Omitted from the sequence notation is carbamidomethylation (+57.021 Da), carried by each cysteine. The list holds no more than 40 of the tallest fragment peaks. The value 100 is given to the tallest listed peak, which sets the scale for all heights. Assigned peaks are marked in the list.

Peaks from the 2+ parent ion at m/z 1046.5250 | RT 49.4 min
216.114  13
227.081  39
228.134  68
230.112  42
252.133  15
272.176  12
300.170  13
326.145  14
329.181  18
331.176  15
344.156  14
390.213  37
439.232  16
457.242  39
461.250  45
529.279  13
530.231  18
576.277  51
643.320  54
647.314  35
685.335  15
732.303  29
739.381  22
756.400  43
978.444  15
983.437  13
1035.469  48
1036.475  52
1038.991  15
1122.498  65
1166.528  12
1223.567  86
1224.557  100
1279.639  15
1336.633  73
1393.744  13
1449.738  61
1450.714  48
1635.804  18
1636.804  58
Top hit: no reliable match
Measured neutral mass: 2091.035 Da

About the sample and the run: Organism(s): Homo sapiens. Experimental condition: strain: M9-ENL1; material: cell lysate; extract: neutravidin pull-down with biotinylated micheliolide probe. For digestion, trypsin was used. For these measurements the instrument was Q Exactive Plus and fragmentation was done by HCD.